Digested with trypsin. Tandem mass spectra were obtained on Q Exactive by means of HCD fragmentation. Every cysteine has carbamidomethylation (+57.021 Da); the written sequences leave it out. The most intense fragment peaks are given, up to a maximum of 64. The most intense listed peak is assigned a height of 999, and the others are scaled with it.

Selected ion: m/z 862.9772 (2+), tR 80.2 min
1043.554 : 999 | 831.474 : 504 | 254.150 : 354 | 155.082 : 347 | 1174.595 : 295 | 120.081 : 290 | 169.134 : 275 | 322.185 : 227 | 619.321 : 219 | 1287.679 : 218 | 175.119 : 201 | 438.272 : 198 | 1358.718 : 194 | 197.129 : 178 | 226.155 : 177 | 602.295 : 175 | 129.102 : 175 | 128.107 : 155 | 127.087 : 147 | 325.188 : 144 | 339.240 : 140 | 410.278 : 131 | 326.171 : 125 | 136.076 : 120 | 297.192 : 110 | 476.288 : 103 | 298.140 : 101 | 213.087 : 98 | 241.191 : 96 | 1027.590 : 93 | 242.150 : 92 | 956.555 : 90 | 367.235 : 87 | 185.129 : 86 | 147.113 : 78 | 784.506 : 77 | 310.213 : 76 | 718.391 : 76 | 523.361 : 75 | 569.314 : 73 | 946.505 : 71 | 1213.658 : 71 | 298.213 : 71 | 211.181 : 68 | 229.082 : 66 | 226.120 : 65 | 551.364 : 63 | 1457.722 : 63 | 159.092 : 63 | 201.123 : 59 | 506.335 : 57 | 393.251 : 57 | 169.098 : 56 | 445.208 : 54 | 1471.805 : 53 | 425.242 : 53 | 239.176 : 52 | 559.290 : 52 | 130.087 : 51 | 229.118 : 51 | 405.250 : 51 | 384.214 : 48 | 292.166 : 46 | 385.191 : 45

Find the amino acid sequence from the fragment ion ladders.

Precursor m/z 862.9772 at 2+ works out to 1723.940 Da neutral mass.

y ions: C-terminus first, starting mass water plus a proton (19.018):
y1 175.119: +156.101 = R
y2 322.185: +147.066 = F
y 619.321: +297.136 = a gap, not read here
y 718.391: +99.070 = V
y 831.474: +113.083 = L/I
y 946.505: +115.031 = D
y 1043.554: +97.049 = P
y 1174.595: +131.041 = M
y 1287.679: +113.084 = L/I
y 1358.718: +71.039 = A
y 1471.805: +113.087 = L/I
MH+ minus the last y ion: 253.14 = a gap that fits P + R (order open)

Here is the b series, read from the N-terminus and starting from a proton (1.007):
b2 155.082: +154.075 = a gap that fits G + P (order open)
b3 254.150: +99.068 = V
b4 367.235: +113.085 = L/I
b5 438.272: +71.037 = A

Sequence with mass gaps: {154.075}VLALMPDLV{297.136}FR. I and L are not distinguished.

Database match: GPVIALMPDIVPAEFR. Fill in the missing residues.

- GP: calculated 154.074, observed 154.075
- PAE: calculated 297.132, observed 297.136
Peptide mass: 1723.933 Da (calculated).

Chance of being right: 0.99
Marked peaks: 120.081: Imm-F | 127.087: a(2) | 155.082: b(2) | 169.098: PA internal | 169.134: PV-28 internal | 175.119: y(1) | 185.129: IA internal | 197.129: PV internal | 201.123: DI-28 internal | 213.087: PD internal | 226.155: a(3) | 229.118: DI internal | 254.150: b(3) | 298.140: PAE internal | 298.213: IAL internal | 310.213: PVI internal | 322.185: y(2) | 326.171: PDI internal | 339.240: a(4) | 367.235: b(4) | 410.278: a(5) | 425.242: PDIV internal | 438.272: b(5) | 445.208: PAEF internal | 602.295: y(5)-17 | 619.321: y(5) | 718.391: y(6) | 831.474: y(7) | 946.505: y(8) | 1043.554: y(9) | 1174.595: y(10) | 1287.679: y(11) | 1358.718: y(12) | 1471.805: y(13)